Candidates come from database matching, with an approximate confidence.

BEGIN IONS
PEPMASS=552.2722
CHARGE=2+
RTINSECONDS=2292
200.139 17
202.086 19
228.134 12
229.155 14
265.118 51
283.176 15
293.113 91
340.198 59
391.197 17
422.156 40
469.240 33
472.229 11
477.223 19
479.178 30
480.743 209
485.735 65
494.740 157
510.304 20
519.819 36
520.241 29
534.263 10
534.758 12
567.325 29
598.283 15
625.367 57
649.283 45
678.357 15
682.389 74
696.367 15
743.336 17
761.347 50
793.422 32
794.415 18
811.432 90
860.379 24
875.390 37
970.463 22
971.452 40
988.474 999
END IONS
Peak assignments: [(229.155, "y2"), (625.367, "y6"), (682.389, "y7"), (811.432, "y8"), (293.113, "b2"), (422.156, "b3"), (479.178, "b4"), (761.347, "b7"), (875.390, "b8"), (988.474, "b9"), (494.740, "b9(2+)"), (793.422, "y8-H2O"), (743.336, "b7-H2O"), (970.463, "b9-H2O"), (971.452, "b9-NH3"), (485.735, "b9-H2O(2+)"), (265.118, "a2"), (200.139, "internal-NL-CO"), (228.134, "internal-NL"), (283.176, "internal-PGK"), (340.198, "internal-GPGK"), (510.304, "internal-PGKNL")]
Interpretation: YEEGPGKNLP 99%
PTMs: none; Monoisotopic mass: 1102.5295 Da; Bonds covered: 6 of 9; Protein: Cytochrome c oxidase subunit 7C, mitochondrial (COX7C, P15954); Residues: 19-28; Taxon: Homo sapiens

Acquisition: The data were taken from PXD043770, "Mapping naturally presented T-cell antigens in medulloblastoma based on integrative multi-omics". Sample source (organism): Homo sapiens. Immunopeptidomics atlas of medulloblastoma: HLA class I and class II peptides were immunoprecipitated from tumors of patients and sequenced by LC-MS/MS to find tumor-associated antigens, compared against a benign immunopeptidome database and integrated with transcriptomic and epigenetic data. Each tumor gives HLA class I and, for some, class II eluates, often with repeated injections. The sample: material: brain tumor tissue; clinical group: medulloblastoma; extract: HLA class I immunoprecipitation (W6/32). Which protease was used? None; the peptides were measured undigested. Instrument: Orbitrap Fusion Lumos; fragmentation: CID.